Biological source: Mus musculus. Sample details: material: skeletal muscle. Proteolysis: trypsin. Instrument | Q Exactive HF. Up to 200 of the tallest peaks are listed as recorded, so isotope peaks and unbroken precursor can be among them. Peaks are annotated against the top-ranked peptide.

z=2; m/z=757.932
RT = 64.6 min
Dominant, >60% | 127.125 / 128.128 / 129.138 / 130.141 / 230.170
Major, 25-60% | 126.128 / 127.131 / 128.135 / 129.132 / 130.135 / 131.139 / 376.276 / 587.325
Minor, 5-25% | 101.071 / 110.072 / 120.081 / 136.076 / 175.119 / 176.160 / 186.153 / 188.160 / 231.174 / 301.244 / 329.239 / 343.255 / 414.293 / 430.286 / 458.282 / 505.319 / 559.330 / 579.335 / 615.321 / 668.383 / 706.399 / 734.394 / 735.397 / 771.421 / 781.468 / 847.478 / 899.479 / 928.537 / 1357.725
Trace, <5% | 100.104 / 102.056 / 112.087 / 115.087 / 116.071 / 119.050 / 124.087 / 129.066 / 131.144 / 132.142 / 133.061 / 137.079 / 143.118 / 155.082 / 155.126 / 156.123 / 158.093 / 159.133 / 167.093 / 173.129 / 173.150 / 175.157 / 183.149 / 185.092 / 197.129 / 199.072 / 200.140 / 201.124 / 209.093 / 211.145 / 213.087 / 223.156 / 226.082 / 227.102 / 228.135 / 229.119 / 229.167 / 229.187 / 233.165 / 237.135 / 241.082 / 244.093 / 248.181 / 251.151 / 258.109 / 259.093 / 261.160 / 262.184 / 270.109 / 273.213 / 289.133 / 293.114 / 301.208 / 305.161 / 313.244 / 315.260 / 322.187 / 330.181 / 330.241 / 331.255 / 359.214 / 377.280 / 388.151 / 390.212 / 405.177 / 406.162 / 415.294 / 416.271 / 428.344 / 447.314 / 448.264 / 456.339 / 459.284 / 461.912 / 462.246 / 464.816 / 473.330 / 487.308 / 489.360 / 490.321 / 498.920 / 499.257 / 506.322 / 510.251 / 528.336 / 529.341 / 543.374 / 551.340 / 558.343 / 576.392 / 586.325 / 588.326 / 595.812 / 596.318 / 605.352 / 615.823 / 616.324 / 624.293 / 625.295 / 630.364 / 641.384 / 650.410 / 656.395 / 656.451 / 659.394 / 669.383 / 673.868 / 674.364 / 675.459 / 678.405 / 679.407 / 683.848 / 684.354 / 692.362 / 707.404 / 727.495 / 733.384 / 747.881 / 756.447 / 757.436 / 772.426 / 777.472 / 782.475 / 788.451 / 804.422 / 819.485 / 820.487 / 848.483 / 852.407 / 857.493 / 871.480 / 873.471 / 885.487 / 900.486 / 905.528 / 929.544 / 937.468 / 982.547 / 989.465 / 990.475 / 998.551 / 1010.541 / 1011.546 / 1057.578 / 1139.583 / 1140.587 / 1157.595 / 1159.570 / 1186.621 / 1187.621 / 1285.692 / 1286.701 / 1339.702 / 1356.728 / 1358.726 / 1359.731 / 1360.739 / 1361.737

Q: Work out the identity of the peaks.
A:
| m/z | ion |
|---|---|
| 376.276 | y1 |
| 505.319 | y2 |
| 668.383 | y3 |
| 781.468 | y4 |
| 928.537 | y5 |
| 1057.578 | y6 |
| 1186.621 | y7 |
| 329.239 | b1 |
| 458.282 | b2 |
| 587.325 | b3 |
| 734.394 | b4 |
| 847.478 | b5 |
| 1010.541 | b6 |
| 1139.583 | b7 |
| 487.308 | y2-18 |
| 301.244 | a1 |
| 430.286 | a2 |
| 559.330 | a3 |
| 706.399 | a4 |
| 819.485 | a5 |
| 982.547 | a6 |
| 233.165 | internal FL-28 |
| 241.082 | internal EE-18 |
| 259.093 | internal EE |
| 261.160 | internal FL |
| 293.114 | internal YE |
| 388.151 | internal EEF-18 |
| 406.162 | internal EEF |
| 102.056 | imm(E) |
| 120.081 | imm(F) |
| 136.076 | imm(Y) |
| 230.170 | tag ion |
| 126.128 | reporter ion |
| 127.125 | reporter ion |
| 127.131 | reporter ion |
| 128.128 | reporter ion |
| 128.135 | reporter ion |
| 129.132 | reporter ion |
| 129.138 | reporter ion |
| 130.135 | reporter ion |
| 130.141 | reporter ion |
| 131.139 | reporter ion |
| 131.144 | reporter ion |
| 132.142 | reporter ion 13C |
| 137.079 | imm(Y) 13C |
| 231.174 | tag ion 13C |
| 330.241 | b1 13C |
| 377.280 | y1 13C |
| 459.284 | b2 13C |
| 506.322 | y2 13C |
| 588.326 | b3 13C |
| 669.383 | y3 13C |
| 707.404 | a4 13C |
| 735.397 | b4 13C |
| 782.475 | y4 13C |
| 820.487 | a5 13C |
| 848.483 | b5 13C |
| 929.544 | y5 13C |
| 1011.546 | b6 13C |
| 1140.587 | b7 13C |
| 1187.621 | y7 13C |

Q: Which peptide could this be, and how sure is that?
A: (+229.16)-VEEFLYEK(+229.16) (99%)

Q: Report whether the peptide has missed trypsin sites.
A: None were missed.

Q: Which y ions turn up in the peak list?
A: y1, y2, y3, y4, y5, y6 and y7.

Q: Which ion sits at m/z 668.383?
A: The signal at m/z 668.383 is annotated y3: the last 3 residues (YEK), charge 1+.